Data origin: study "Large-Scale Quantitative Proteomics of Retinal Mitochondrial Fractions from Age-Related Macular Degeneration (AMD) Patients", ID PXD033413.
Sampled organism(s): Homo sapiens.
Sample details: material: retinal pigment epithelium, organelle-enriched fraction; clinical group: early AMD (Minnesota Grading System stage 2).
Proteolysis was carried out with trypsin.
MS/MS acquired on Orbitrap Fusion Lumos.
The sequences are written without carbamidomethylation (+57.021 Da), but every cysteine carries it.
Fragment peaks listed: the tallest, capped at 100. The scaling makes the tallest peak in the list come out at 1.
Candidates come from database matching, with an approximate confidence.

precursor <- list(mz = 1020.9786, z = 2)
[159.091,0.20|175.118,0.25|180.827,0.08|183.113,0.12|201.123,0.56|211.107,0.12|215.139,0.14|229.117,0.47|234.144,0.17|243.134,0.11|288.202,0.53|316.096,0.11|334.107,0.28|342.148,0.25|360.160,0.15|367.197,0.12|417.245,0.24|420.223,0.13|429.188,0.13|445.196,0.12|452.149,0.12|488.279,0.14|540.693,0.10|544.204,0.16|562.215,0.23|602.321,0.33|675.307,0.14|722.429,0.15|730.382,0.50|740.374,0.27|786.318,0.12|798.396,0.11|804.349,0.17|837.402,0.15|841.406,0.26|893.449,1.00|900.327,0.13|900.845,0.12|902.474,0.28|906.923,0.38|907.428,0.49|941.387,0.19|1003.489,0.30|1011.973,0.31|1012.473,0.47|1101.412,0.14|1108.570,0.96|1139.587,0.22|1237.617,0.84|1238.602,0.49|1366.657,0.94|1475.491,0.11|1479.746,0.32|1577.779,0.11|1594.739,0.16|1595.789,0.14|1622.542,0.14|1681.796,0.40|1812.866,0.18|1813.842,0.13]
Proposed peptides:
1. EVMSDLEESKYQNAELR (0.99)
Chemical formula: C85H137N23O33S
Calculated mass: 2039.9470 Da
Precursor error: -2.1 ppm
Protein: AMP deaminase 2 (AMPD2, Q01433)
Location: 470-486
Observed mass: 2039.943 Da
Order taken from the database: E1-V2, S4-D5, S9-K10
Annotation:
- 175.118: y1
- 201.123: a2
- 211.107: b2-H2O
- 215.139: LE-CO internal
- 229.117: b2
- 243.134: LE internal
- 288.202: y2
- 316.096: MSD-H2O internal
- 334.107: MSD internal
- 342.148: b3-H2O
- 360.160: b3
- 417.245: y3
- 420.223: KYQ internal
- 488.279: y4
- 544.204: b5-H2O
- 562.215: b5
- 602.321: y5
- 675.307: b6
- 730.382: y6
- 740.374: y12++
- 804.349: b7
- 841.406: y14++
- 893.449: y7
- 906.923: y15++
- 907.428: y15++ iso1
- 1011.973: p-H2O++
- 1012.473: p-NH3++
- 1108.570: y9
- 1237.617: y10
- 1366.657: y11
- 1479.746: y12
- 1681.796: y14